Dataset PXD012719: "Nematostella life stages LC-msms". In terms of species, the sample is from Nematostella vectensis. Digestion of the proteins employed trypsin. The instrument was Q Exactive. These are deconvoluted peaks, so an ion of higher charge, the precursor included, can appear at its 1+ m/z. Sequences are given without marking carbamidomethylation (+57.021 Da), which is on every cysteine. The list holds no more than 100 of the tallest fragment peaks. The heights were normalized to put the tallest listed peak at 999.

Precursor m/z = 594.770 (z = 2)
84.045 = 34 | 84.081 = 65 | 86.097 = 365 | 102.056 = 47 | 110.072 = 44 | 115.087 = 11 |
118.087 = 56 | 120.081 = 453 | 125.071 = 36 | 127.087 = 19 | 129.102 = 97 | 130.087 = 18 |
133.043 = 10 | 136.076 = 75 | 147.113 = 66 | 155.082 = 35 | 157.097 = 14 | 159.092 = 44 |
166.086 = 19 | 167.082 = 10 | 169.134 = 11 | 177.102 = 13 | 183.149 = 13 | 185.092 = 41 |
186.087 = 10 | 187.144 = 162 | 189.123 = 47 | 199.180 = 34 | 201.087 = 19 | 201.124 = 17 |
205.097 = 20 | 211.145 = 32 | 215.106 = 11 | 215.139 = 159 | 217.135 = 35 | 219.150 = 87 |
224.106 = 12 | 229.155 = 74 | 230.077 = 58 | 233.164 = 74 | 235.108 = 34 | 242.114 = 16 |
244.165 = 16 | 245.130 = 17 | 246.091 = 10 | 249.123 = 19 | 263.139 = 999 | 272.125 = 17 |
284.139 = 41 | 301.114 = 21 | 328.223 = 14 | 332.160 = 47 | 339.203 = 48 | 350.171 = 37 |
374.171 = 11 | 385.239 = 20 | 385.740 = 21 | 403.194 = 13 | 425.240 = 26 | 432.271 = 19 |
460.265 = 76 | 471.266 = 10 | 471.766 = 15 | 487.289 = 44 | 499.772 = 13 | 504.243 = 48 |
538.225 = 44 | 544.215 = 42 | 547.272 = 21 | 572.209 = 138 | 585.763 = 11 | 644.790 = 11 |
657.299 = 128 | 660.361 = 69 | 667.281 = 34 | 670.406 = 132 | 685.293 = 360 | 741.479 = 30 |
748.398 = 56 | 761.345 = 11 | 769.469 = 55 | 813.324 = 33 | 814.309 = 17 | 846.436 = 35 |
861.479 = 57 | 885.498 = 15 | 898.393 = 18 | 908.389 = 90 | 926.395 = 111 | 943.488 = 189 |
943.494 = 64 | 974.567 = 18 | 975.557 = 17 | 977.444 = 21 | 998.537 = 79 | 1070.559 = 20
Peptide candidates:
1) FGDDHIPGSPF	99%
PTMs: none | Share of listed intensity explained: 52% | Cleavages seen: 6 of 10 | Protein match: Calponin-homology (CH) domain-containing protein (NEMVEDRAFT_v1g239614, A7RNL3) | Position in protein: 1558-1568 | Measured neutral mass: 1187.525 Da | Termini: one end was not made by the enzyme
What each peak is: 166.086 y1; 263.139 y2; 350.171 y3; 504.243 y5; 205.097 b2; 572.209 b5; 685.293 b6; 926.395 b9; 245.130 y2-H2O; 332.160 y3-H2O; 667.281 b6-H2O; 908.389 b9-H2O; 177.102 a2; 544.215 a5; 657.299 a6; 585.763 precursor-H2O^2; 127.087 int. PG-CO; 155.082 int. PG; 157.097 int. SP-CO; 167.082 int. SP-H2O; 183.149 int. IP-CO; 185.092 int. SP; 211.145 int. IP; 242.114 int. PGS; 86.097 imm L/I; 110.072 imm H; 120.081 imm F